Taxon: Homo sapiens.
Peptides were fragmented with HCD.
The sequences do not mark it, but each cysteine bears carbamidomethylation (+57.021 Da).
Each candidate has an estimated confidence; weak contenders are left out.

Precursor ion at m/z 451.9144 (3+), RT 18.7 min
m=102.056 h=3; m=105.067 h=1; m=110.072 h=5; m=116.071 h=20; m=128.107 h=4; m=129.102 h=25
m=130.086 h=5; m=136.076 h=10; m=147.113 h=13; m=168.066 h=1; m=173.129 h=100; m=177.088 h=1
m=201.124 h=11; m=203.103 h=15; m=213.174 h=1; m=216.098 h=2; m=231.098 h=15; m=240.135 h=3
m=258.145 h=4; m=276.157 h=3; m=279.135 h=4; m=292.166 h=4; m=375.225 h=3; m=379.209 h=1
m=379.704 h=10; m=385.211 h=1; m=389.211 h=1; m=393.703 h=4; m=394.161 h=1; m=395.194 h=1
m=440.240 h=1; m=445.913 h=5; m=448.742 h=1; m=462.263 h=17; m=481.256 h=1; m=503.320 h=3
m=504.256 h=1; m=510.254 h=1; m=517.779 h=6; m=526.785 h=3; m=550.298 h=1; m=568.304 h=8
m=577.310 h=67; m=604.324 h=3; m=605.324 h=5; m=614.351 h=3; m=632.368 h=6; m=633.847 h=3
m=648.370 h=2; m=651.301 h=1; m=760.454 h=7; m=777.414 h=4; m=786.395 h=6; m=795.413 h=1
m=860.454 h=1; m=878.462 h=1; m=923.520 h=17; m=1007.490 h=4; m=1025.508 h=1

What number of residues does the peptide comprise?
Residues: 11.

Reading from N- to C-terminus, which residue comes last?
The residue is lysine (K).

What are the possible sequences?
SITEYKQ(deam)KVEK
Conf.: 99%

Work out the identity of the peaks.
147.11 = y(1); 276.16 = y(2); 375.23 = y(3); 503.32 = y(4); 632.37 = y(5); 760.45 = y(6); 923.52 = y(7); 462.26 = y(7)++; 526.79 = y(8)++; 577.31 = y(9)++; 385.21 = y(9)+++; 633.85 = y(10)++; 201.12 = b(2); 129.10 = y(1)-H2O; 130.09 = y(1)-NH3; 258.15 = y(2)-H2O; 614.35 = y(5)-H2O; 517.78 = y(8)-H2O++; 568.30 = y(9)-H2O++; 481.26 = b(8)-H2O++; 173.13 = a(2); 445.91 = precursor-H2O+++; 203.10 = int(TE-CO); 231.10 = int(TE); 292.17 = int(YK); 394.16 = int(TEY); 102.06 = immonium E; 136.08 = immonium Y